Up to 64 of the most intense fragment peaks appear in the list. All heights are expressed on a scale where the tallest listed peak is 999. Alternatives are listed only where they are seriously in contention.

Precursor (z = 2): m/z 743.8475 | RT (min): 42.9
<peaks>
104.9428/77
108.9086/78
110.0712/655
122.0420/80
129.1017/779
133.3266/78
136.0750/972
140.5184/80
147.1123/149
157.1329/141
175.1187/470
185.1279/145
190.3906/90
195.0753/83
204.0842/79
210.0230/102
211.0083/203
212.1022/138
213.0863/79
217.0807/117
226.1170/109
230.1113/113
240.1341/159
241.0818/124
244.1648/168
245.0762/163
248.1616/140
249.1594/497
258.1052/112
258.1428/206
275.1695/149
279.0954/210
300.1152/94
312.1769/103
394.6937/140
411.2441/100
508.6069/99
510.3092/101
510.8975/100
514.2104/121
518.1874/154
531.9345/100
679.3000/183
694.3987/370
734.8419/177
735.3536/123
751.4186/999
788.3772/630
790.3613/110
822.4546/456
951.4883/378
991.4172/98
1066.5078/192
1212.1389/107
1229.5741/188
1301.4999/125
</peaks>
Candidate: QEYDEAGPSVVHR
Estimated probability: 99%
Mods: none | Mass error: -2.9 ppm | Backbone bonds with an ion: 10 of 12 | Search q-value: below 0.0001 | Protein match: ACTB_G1 (MEDL_25403, A0A8S3RP77) | Residues: 360-372 | Observed mass: 1485.680 Da | Stretches of unproven order: Q1-E2, P8-S9
Peaks accounted for: y1 +R = 175.12; y2 +H = 312.18; y3 +V = 411.24; y4 +V = 510.31; y6 +PS = 694.40; y7 +G = 751.42; y8 +A = 822.45; y9 +E = 951.49; y10 +D = 1066.51; y11 +Y = 1229.57; b2 +QE = 258.11; b2-17 = 241.08; b4-18 = 518.19; a2 = 230.11; p-18^2 = 734.84; internal-DE-28 = 217.08; internal-AGP = 226.12; internal-DE = 245.08; internal-YD = 279.10; H immonium = 110.07; Y immonium = 136.08

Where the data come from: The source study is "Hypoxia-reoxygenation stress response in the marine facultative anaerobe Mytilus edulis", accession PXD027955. The analysed material came from Mytilus edulis. Recorded for this sample: material: digestive gland mitochondria; extract: phosphoprotein enrichment; treatment: normoxic control. The digestion used trypsin. Spectrometer: Q Exactive.